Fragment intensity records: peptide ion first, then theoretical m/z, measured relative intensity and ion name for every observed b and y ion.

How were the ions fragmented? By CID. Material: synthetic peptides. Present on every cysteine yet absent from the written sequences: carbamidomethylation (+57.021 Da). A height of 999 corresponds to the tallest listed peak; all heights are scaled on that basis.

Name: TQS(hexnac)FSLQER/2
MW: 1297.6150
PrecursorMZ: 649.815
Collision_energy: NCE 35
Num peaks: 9
304.162 240 y2
432.220 410 y3
520.225 40 b3
545.304 220 y4
632.336 999 y5
667.293 150 b4
754.325 30 b5
779.405 440 y6
995.468 20 b7

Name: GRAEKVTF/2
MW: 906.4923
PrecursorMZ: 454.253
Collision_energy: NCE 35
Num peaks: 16
166.086 300 y1
214.130 40 b2
267.134 659 y2
285.167 90 b3
312.174 480 y5++
321.190 170 b6++
366.202 30 y3
371.714 999 b7++
414.210 200 b4
425.743 90 y7++
494.297 50 y4
542.305 370 b5
623.340 390 y5
641.373 779 b6
694.377 80 y6
742.421 130 b7

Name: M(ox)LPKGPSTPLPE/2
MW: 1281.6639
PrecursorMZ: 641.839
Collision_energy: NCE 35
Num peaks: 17
245.113 559 y2
261.127 70 b2
455.250 210 y4
463.244 20 b9++
486.274 20 b4
511.779 110 y10++
519.786 90 b10++
543.296 40 b5
556.298 40 y5
568.313 90 b11++
727.381 20 b7
740.383 20 y7
797.404 50 y8
828.428 250 b8
925.499 20 y9
1022.552 370 y10
1038.565 999 b10

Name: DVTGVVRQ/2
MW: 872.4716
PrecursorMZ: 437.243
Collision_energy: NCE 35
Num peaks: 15
147.076 111 y1
215.103 358 b2
303.178 197 y2
316.150 308 b3
330.195 530 y6++
364.208 25 b7++
373.172 86 b4
379.730 25 y7++
402.246 654 y3
472.240 444 b5
501.314 123 y4
558.336 432 y5
571.309 148 b6
659.383 999 y6
727.410 321 b7

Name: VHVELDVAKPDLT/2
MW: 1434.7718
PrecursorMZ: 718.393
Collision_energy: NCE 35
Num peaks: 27
233.150 20 y2
237.135 300 b2
336.203 260 b3
348.177 10 y3
445.229 549 y4
465.246 140 b4
486.274 10 y9++
496.282 10 b9++
544.809 20 b10++
550.795 50 y10++
573.324 559 y5
578.330 300 b5
600.330 20 y11++
602.322 160 b11++
644.361 410 y6
658.864 999 b12++
668.859 310 y12++
693.357 470 b6
743.430 270 y7
792.425 559 b7
858.457 360 y8
863.462 939 b8
971.541 260 y9
991.557 769 b9
1100.583 380 y10
1199.652 689 y11
1203.637 40 b11

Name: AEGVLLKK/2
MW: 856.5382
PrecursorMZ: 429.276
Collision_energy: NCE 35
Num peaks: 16
147.113 70 y1
201.087 310 b2
258.108 90 b3
275.208 60 y2
329.237 400 y6++
356.224 10 b7++
357.177 70 b4
388.292 120 y3
393.758 170 y7++
470.261 40 b5
501.376 350 y4
583.345 70 b6
600.444 50 y5
657.466 999 y6
711.440 30 b7
786.508 20 y7

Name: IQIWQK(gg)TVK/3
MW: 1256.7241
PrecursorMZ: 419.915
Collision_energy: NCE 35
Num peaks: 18
147.113 120 y1
242.150 420 b2
246.181 130 y2
295.187 60 y4++
347.229 240 y3
355.234 180 b3
359.216 120 y5++
452.256 330 y6++
456.259 190 b6++
506.782 70 b7++
508.798 999 y7++
541.313 160 b4
556.317 140 b8++
572.827 959 y8++
589.367 909 y4
669.372 50 b5
717.425 130 y5
903.505 20 y6

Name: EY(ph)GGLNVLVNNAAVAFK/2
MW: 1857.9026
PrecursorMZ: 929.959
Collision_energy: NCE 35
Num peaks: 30
294.181 40 y2
365.218 190 y3
373.080 30 b2
430.101 20 b3
464.287 90 y4
523.803 20 y10++
535.324 80 y5
600.207 40 b5
606.361 70 y6
714.249 40 b6
720.404 110 y7
743.922 10 y15++
813.318 150 b7
834.447 749 y8
865.437 20 y16++
933.515 10 y9
1025.470 140 b9
1046.599 999 y10
1139.513 30 b10
1145.668 210 y11
1253.556 20 b11
1259.711 220 y12
1324.593 30 b12
1372.795 30 y13
1395.630 40 b13
1429.816 30 y14
1486.838 80 y15
1494.699 120 b14
1565.736 50 b15
1712.804 40 b16

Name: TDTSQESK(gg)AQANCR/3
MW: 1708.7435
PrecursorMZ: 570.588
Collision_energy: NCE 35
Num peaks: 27
217.082 110 b2
318.130 30 b3
324.648 40 y5++
335.150 30 y2
360.166 70 y6++
405.162 10 b4
449.193 210 y3
481.235 90 y7++
496.220 40 b8++
520.230 360 y4
524.751 110 y8++
531.739 70 b9++
533.220 60 b5
589.273 100 y9++
595.768 80 b10++
631.286 70 b11++
648.288 220 y5
653.302 90 y10++
662.263 60 b6
688.308 20 b12++
696.818 190 y11++
719.325 130 y6
747.342 999 y12++
749.295 40 b7
804.855 70 y13++
991.433 30 b8
1062.470 10 b9

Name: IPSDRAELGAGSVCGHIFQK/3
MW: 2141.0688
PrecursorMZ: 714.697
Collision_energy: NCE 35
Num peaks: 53
211.144 11 b2
275.171 45 y2
285.156 22 b5++
298.176 45 b3
336.695 34 y5++
365.206 34 y6++
385.196 45 b7++
413.203 112 b4
422.240 359 y3
441.738 56 b8++
445.221 236 y7++
470.248 90 b9++
494.755 180 y8++
505.767 67 b10++
534.278 123 b11++
535.324 269 y4
538.271 123 y9++
566.782 258 y10++
569.304 359 b5
577.794 123 b12++
602.301 213 y11++
627.328 202 b13++
630.811 202 y12++
640.341 180 b6
672.383 314 y5
687.353 426 y13++
707.343 191 b14++
729.404 370 y6
735.854 56 b15++
751.875 67 y14++
769.384 258 b7
787.393 67 y15++
804.383 684 b16++
860.925 673 b17++
865.444 236 y16++
882.468 168 b8
889.435 887 y7
922.957 34 y17++
934.460 494 b18++
939.489 101 b9
966.473 561 y18++
988.503 269 y8
998.489 999 b19++
1010.527 213 b10
1015.000 662 y19++
1067.548 146 b11
1075.535 123 y9
1132.557 168 y10
1154.580 79 b12
1203.594 34 y11
1253.648 123 b13
1260.615 34 y12
1373.699 11 y13

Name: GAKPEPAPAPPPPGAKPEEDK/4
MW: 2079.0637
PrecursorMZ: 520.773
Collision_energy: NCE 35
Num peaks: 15
290.658 30 b6++
326.177 40 b7++
374.703 60 b8++
410.222 160 b9++
421.219 140 y12+++
458.748 10 b10++
477.249 999 y14+++
483.256 20 b5
582.798 30 y11++
631.325 410 y12++
632.838 80 b14++
651.346 270 b7
666.843 30 y13++
715.370 210 y14++
819.436 30 b9

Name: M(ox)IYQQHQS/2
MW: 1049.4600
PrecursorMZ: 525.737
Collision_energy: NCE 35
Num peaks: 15
234.108 71 y2
261.127 470 b2
371.167 329 y3
395.678 118 y6++
409.187 106 b6++
424.190 517 b3
452.220 118 y7++
473.216 635 b7++
499.226 282 y4
552.249 259 b4
627.284 294 y5
680.307 176 b5
790.348 999 y6
817.366 24 b6
903.432 47 y7